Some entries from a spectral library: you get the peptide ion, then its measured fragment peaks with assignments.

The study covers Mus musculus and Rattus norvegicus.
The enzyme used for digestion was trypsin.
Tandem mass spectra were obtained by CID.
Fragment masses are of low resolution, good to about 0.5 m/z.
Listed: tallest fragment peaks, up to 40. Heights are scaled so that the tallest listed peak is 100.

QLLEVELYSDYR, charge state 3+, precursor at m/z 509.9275
338.1   21% (y2)
343.1   16%
352.2   33% (y5^2)
399.6   40%
408.7   20% (y6^2)
413.2   9% (b7^2)
423.6   9%
424.5   15%
449.2   7%
453.1   26% (y3)
455.3   10%
464.2   15%
466.2   11% (b4-H2O)
467.3   9%
473.3   10% (y7^2)
475.3   7%
480.0   7%
480.9   11%
482.3   18%
484.4   8% (b4)
529.2   10%
538.2   10% (b9^2)
540.2   100% (y4)
565.3   11% (b5-H2O)
569.3   9%
583.3   14% (b5)
608.3   8%
619.3   9%
634.6   12%
635.9   7%
641.9   9%
685.3   27% (y5-H2O)
692.4   13%
694.3   33% (b6-H2O)
703.3   78% (y5)
712.3   78% (b6)
798.4   11% (y6-H2O)
807.5   18%
816.4   12% (y6)
825.5   76% (b7)
Confidence: almost certain, 99%

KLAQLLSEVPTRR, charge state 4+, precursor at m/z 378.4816
129.1   1%
221.2   1%
265.2   2%
277.7   2%
282.2   2%
311.7   2%
314.4   5%
320.0   10% (y8^3)
320.7   2%
330.3   1%
334.4   7% (b6^2)
342.9   3%
351.7   4%
422.9   100% (y7^2)
423.9   5%
427.8   3%
441.3   10% (b4)
442.3   2%
450.0   1%
470.4   16% (y8-H2O^2)
479.4   30% (y8^2)
526.8   4%
527.4   3%
536.0   4% (y9^2)
537.3   1%
554.3   19% (b5)
555.3   7% (b5 13C)
582.5   2%
Confidence: almost certain, 99%

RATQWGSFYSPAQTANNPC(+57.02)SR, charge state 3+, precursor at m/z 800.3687
519.2   69% (y4)
583.6   19%
591.0   14%
592.9   19% (b10^2)
599.4   53%
605.2   20%
606.3   14%
608.3   59% (y11^2)
633.3   44% (y5)
643.2   30%
651.8   33% (y12^2)
667.8   16% (b12-H2O^2)
676.9   19% (b12^2)
704.4   48%
705.4   24%
733.3   16% (y13^2)
747.4   100% (y6)
748.3   58% (y6 13C)
749.3   24%
759.5   28%
760.6   15%
767.6   22%
768.4   38%
769.4   15%
773.5   24%
818.3   72% (y7)
831.4   18%
883.8   19% (b16^2)
895.4   33%
896.4   33%
919.4   51% (y8)
932.1   37% (b17-H2O^2)
934.5   33% (b8)
940.9   58% (b17^2)
994.5   19%
995.6   15%
1097.6   50% (b9)
1184.5   91% (b10)
1215.5   23% (y11)
1352.7   16% (b12)
Confidence: almost certain, 99%